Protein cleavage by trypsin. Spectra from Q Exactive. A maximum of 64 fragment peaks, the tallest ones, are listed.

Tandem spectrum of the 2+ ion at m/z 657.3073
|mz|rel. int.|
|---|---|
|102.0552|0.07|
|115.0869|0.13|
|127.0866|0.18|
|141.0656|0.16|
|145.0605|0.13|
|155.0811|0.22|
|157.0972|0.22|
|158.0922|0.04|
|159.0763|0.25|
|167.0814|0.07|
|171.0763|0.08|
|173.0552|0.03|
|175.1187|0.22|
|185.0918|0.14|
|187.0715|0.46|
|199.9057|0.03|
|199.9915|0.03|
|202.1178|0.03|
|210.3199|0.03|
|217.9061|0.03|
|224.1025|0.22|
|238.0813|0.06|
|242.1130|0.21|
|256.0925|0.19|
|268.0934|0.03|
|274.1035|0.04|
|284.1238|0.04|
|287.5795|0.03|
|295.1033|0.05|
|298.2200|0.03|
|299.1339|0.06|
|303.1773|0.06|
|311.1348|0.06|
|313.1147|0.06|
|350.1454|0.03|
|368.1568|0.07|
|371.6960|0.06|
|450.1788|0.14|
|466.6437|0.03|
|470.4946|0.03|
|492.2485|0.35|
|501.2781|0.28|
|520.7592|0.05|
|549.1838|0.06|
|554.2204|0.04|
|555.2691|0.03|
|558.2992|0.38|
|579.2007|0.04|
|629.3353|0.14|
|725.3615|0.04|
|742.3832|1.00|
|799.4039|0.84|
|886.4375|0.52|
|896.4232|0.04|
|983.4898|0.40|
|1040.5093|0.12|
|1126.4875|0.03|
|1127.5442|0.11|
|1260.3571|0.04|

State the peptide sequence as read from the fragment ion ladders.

The precursor's neutral mass is 1312.600 Da, given m/z 657.3073 and charge 2+.

Reading from the C-terminal end, the y series starts at water plus a proton (19.018):
y1 175.1187: +156.1009 = R
y? 303.1773: +128.0586 = possibly Q, or A + G
y? 501.2781: +198.1008 = possibly P + T
y? 558.2992: +57.0211 = G
y? 629.3353: +71.0361 = A
y? 742.3832: +113.0479 = P(+15.99)
y? 799.4039: +57.0207 = G
y? 886.4375: +87.0336 = S
y? 983.4898: +97.0523 = P
y? 1040.5093: +57.0195 = G
y? 1127.5442: +87.0349 = S
Going from the last y ion to the whole peptide (MH+): 186.06 = possibly W, or A + D, or E + G

The b ions, taken from the N-terminus, build up from a proton (1.007):
b? 187.0715: +186.0642 = possibly W, or A + D, or E + G
b? 274.1035: +87.0320 = S

That gives <gap 186.0642>SGPSGP(ox)AG<gap 198.1008><gap 128.0586>R; these steps do not settle the rest.

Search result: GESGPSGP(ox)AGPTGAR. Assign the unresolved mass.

- GE: calculated 186.064, observed 186.0642
- PT: calculated 198.100, observed 198.1008
- GA: calculated 128.059, observed 128.0586
Calculated mass 1312.601 Da; observed 1312.600 Da.

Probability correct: 0.90
Fragment matches: 742.3832 is y8, 799.4039 is y9, 886.4375 is y10, 187.0715 is b2, 983.4898 is y11, 558.2992 is y6, 492.2485 is y11^2, 501.2781 is y5, 159.0763 is a2, 157.0972 is internal-PS-CO, 175.1187 is y1, 155.0811 is internal-GP, 224.1025 is internal-SGP-H2O, 242.1130 is internal-SGP, 256.0925 is b3-H2O, 127.0866 is internal-GP-CO, 185.0918 is internal-PS, 629.3353 is y7, 145.0605 is internal-SG, 1040.5093 is y12, 1127.5442 is y13, 171.0763 is internal-GP(ox), 167.0814 is internal-PS-H2O, 102.0552 is E immonium, 371.6960 is y8^2, 313.1147 is b4-H2O, 299.1339 is internal-GPSG, 303.1773 is y3, 520.7592 is y12^2, 274.1035 is b3, 554.2204 is b7-H2O, 725.3615 is y8-NH3, 158.0922 is y1-NH3, 555.2691 is y13-H2O^2